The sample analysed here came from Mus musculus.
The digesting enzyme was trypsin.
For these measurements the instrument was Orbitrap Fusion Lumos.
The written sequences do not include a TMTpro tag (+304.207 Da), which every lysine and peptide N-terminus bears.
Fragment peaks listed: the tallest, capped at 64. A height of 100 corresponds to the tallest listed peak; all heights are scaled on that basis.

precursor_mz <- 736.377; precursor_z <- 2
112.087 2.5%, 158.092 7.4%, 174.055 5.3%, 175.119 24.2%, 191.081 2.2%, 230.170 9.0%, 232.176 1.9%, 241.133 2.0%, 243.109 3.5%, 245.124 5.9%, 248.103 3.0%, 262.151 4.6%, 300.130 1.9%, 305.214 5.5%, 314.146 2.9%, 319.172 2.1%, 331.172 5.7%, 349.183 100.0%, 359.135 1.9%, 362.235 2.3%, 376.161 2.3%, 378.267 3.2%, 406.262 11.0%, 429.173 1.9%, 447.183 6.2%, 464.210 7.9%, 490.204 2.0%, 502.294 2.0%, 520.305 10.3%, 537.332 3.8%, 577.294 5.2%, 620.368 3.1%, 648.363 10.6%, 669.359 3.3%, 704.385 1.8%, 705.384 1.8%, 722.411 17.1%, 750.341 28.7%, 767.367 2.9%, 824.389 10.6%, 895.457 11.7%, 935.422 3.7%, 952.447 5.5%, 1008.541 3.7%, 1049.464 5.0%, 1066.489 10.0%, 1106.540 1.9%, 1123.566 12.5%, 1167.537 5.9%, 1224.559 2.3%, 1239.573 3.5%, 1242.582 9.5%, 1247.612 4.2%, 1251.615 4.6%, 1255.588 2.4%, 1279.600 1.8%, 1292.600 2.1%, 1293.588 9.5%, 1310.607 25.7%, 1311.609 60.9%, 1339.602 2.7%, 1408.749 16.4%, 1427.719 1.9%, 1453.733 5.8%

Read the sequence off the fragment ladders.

The precursor sits at m/z 736.377 with charge 2+, so the neutral mass is 1470.739 Da.

Series: y; read from: C-terminus; start: water plus a proton (19.018):
y1 175.119: +156.101 = R
y2 262.151: +87.032 = S
y3 349.183: +87.032 = S
y4 464.210: +115.027 = D
y5 577.294: +113.084 = L/I
y6 767.367: +190.073 = W(+3.99)
y7 824.389: +57.022 = G
y8 952.447: +128.058 = Q
y9 1066.489: +114.042 = N
MH+ - last y ion: 405.26 = T with the terminal +304.21

Reading from the N-terminal end, the b series starts at a proton (1.007):
b1 406.262: +405.255 = T with the terminal +304.21
b2 520.305: +114.043 = N
b3 648.363: +128.058 = Q
b4 705.384: +57.021 = G
b5 895.457: +190.073 = W(+3.99)
b6 1008.541: +113.084 = L/I
b7 1123.566: +115.025 = D
End of the b ladder to MH+ - H2O: 330.17 = a stretch of undetermined residues

The matching sequence is TNQGW(kyn)LDSSR, which has a calculated mass of 1470.739 Da. Telling L from I takes more than these masses.

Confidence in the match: 0.90
Peak annotations: 175.12 (y1+); 262.15 (y2+); 349.18 (y3+); 464.21 (y4+); 577.29 (y5+); 767.37 (y6+); 824.39 (y7+); 952.45 (y8+); 1066.49 (y9+); 406.26 (b1+); 520.31 (b2+); 648.36 (b3+); 705.38 (b4+); 895.46 (b5+); 1008.54 (b6+); 1123.57 (b7+); 158.09 (y1-NH3+); 245.12 (y2-NH3+); 331.17 (y3-H2O+); 447.18 (y4-NH3+); 750.34 (y6-NH3+); 935.42 (y8-NH3+); 1049.46 (y9-NH3+); 502.29 (b2-H2O+); 1106.54 (b7-NH3+); 378.27 (a1+); 620.37 (a3+); 243.11 (int NQ); 248.10 (int GW(kyn)); 300.13 (int NQG); 376.16 (int QGW(kyn)); 490.20 (int NQGW(kyn)); 112.09 (immonium R-NH3); 305.21 (tag ion)